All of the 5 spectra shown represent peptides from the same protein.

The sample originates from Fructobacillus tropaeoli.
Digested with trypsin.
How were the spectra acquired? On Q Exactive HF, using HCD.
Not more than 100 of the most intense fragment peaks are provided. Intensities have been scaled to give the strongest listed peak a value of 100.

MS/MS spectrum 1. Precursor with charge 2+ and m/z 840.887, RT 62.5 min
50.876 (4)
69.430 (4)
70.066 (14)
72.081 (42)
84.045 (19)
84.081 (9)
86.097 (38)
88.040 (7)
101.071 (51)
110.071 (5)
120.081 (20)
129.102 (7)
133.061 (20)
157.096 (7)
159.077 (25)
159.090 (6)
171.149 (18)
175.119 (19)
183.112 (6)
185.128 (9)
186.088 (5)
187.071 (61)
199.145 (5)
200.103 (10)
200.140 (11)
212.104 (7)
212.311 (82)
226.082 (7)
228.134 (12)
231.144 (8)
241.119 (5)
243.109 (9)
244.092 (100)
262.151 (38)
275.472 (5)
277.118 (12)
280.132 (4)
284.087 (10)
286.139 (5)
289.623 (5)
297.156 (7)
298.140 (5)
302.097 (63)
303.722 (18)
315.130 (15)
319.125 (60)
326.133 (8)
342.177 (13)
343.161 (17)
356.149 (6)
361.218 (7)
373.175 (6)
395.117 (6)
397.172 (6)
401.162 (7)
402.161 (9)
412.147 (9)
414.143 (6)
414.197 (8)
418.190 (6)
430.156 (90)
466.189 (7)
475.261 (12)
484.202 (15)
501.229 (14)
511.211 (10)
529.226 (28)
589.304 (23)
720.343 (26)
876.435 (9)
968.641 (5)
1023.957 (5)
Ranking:
1. DADQVFEGVMNNVSR - 99%
Peak identities: immonium V = 72.081, immonium E-H2O = 84.045, a1 = 88.040, immonium Q = 101.071, immonium F = 120.081, a2 = 159.077, y1 = 175.119, b2 = 187.071, y2 = 262.151, b3-H2O = 284.087, internal EGV = 286.139, b3 = 302.097, internal ADQ = 315.130, internal DQV = 343.161, y3 = 361.218, a4 = 402.161, b4-H2O = 412.147, internal ADQV = 414.197, b4 = 430.156, y4 = 475.261, a5 = 501.229, b5-H2O = 511.211, b5 = 529.226, y5 = 589.304, y6 = 720.343, y8 = 876.435

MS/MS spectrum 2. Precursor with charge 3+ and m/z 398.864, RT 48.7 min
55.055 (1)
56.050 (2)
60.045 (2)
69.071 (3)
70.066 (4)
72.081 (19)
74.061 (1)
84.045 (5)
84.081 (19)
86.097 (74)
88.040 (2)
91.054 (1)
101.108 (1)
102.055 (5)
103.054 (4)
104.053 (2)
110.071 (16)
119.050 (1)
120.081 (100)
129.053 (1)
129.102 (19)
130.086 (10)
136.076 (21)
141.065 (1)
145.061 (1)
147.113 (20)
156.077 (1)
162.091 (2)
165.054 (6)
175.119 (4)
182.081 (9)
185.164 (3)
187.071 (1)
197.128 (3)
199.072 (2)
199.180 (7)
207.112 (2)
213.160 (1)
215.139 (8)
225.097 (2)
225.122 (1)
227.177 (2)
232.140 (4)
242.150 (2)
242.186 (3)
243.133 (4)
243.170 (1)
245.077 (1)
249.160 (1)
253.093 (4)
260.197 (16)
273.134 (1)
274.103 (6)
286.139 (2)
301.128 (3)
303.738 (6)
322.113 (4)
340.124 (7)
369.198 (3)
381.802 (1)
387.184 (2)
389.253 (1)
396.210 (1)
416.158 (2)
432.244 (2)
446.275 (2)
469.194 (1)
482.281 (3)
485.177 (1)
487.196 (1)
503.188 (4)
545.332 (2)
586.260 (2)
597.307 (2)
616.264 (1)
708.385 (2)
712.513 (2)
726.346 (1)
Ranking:
1. FSDHYLGDLK - 99%
Peak identities: immonium S = 60.045, y1^2 = 74.061, immonium K-NH3 = 84.081, immonium L/I = 86.097, immonium D = 88.040, immonium K = 101.108, immonium H = 110.071, immonium F = 120.081, y1-H2O = 129.102, y1-NH3 = 130.086, immonium Y = 136.076, y1 = 147.113, a2 = 207.112, internal DH-CO = 225.097, y2-H2O = 242.186, y2-NH3 = 243.170, internal DH = 253.093, y2 = 260.197, internal HY-CO = 273.134, internal LGD = 286.139, internal HY = 301.128, internal SDH-H2O = 322.113, internal SDH = 340.124, internal DHY = 416.158, y4 = 432.244, b4 = 487.196, internal SDHY = 503.188, y5 = 545.332, y6 = 708.385

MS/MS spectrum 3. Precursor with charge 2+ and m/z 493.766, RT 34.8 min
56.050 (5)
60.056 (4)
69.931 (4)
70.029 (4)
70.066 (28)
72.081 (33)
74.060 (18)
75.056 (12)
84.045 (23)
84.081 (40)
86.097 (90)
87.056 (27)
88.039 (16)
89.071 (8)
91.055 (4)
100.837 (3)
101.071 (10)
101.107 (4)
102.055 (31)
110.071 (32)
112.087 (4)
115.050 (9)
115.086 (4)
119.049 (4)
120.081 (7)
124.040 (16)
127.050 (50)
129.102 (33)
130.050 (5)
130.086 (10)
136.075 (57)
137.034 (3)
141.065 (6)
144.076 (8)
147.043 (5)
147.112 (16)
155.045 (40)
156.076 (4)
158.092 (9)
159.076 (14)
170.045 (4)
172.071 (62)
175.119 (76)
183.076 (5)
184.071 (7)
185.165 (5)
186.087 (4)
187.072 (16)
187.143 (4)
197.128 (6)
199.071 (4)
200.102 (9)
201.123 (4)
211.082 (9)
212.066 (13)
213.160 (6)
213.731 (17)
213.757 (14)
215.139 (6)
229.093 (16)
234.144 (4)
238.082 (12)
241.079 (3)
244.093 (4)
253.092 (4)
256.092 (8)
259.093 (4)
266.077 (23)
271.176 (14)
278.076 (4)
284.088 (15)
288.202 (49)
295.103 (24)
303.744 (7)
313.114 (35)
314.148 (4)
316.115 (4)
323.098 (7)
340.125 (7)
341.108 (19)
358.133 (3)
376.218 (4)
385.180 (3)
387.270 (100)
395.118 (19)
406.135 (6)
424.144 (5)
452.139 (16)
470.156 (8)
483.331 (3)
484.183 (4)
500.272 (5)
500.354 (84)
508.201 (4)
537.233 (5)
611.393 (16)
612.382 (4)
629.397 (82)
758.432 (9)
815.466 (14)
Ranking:
1. GNGEEIVIR - 99%
Peak identities: immonium V = 72.081, immonium E-H2O = 84.045, immonium L/I = 86.097, immonium N = 87.056, immonium E = 102.055, immonium R-NH3 = 112.087, a2 = 144.076, b2-NH3 = 155.045, y1-NH3 = 158.092, internal GE-CO = 159.076, b2 = 172.071, y1 = 175.119, internal IV-CO = 185.165, internal GE = 187.072, b3-H2O = 211.082, b3-NH3 = 212.066, internal IV = 213.160, b3 = 229.093, internal EE-H2O = 241.079, internal EE = 259.093, y2-NH3 = 271.176, y2 = 288.202, internal GEE = 316.115, b4-H2O = 340.125, b4-NH3 = 341.108, b4 = 358.133, y3 = 387.270, y4-NH3 = 483.331, y4 = 500.354, y5 = 629.397, y6 = 758.432, y7 = 815.466

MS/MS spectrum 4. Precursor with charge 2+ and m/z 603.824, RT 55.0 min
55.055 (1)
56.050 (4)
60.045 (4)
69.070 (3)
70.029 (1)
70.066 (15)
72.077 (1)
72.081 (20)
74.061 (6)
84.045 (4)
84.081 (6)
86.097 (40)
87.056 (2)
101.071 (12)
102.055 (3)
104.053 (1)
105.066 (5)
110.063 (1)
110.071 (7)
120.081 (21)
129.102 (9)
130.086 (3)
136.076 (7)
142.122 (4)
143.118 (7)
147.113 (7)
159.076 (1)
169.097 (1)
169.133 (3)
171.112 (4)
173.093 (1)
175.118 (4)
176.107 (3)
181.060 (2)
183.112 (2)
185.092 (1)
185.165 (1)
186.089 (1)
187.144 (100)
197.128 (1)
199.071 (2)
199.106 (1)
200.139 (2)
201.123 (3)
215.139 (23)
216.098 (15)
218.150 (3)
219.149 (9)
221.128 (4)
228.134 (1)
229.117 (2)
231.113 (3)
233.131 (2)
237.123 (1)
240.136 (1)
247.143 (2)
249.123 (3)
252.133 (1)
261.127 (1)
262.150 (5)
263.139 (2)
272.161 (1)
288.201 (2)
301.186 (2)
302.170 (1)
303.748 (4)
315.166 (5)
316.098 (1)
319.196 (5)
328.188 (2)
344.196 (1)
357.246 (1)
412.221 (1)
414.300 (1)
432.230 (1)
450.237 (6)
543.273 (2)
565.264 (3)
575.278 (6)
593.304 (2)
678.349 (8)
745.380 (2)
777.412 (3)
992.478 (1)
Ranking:
1. TISQVLDMTAK - 99%
Peak identities: immonium S = 60.045, immonium V = 72.081, a1 = 74.061, immonium Q-NH3 = 84.045, immonium K-NH3 = 84.081, immonium L/I = 86.097, immonium Q = 101.071, immonium M = 104.053, y1-H2O = 129.102, y1-NH3 = 130.086, y1 = 147.113, internal TA = 173.093, a2 = 187.144, b2-H2O = 197.128, y2-H2O = 200.139, y2-NH3 = 201.123, b2 = 215.139, internal SQ = 216.098, y2 = 218.150, internal QV = 228.134, internal LD = 229.117, y3-H2O = 301.186, b3 = 302.170, internal SQV = 315.166, y3 = 319.196, internal VLD = 328.188, b4-H2O = 412.221, y4-H2O = 432.230, y4 = 450.237, y5 = 565.264, y6 = 678.349, y7 = 777.412

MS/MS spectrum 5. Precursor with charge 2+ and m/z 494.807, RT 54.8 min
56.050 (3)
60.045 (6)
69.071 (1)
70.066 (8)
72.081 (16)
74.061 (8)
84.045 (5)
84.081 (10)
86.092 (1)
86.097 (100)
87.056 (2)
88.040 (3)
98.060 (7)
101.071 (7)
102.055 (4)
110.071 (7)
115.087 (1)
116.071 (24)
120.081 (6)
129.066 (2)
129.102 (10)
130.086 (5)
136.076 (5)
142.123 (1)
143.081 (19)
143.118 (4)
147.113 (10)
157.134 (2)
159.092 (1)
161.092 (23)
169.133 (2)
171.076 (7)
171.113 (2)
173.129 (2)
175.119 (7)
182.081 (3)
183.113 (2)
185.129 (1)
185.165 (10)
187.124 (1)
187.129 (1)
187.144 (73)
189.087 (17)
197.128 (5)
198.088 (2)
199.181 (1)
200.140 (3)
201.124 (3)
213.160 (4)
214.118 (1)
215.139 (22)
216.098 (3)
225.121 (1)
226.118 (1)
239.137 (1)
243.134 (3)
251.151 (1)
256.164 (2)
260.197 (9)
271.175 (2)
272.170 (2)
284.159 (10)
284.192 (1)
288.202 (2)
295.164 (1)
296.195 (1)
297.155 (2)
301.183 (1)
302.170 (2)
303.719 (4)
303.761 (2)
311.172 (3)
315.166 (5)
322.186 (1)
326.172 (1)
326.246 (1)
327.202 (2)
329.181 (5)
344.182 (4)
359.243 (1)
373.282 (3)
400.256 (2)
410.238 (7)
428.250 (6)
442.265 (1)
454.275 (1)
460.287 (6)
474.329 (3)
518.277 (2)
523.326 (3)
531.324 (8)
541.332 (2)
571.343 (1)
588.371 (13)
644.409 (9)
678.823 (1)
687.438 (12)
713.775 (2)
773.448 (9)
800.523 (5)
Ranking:
1. STLVNTILK - 99%
Peak identities: a1 = 60.045, immonium V = 72.081, immonium T = 74.061, immonium K-NH3 = 84.081, immonium L/I = 86.097, immonium N = 87.056, y1-H2O = 129.102, y1-NH3 = 130.086, y1 = 147.113, a2 = 161.092, b2-H2O = 171.076, b2 = 189.087, y2 = 260.197, b3-H2O = 284.159, internal VNT-H2O = 297.155, b3 = 302.170, internal NTI-H2O = 311.172, internal VNT = 315.166, internal LVN = 327.202, internal NTI = 329.181, y3 = 373.282, internal TLVN = 428.250, internal NTIL = 442.265, y4 = 474.329, y5-NH3 = 571.343, y5 = 588.371, y6 = 687.438, y7 = 800.523
Likely interfering peptide: TLELATALR, charge 2, m/z 494.30; its peaks: y1 = 175.119, b2 = 215.139, y2 = 288.202, b3 = 344.182, y3 = 359.243, y4 = 460.287, y5 = 531.324, y6 = 644.409, y7 = 773.448

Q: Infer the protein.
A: UvrABC system protein A (uvrA, A0ABN9YX64).

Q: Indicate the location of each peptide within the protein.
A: FSDHYLGDLK (254-263), DADQVFEGVMNNVSR (377-391), GNGEEIVIR (615-623), STLVNTILK (654-662), TISQVLDMTAK (790-800).

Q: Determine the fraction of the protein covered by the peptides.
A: 54 of 962 residues; coverage 6%.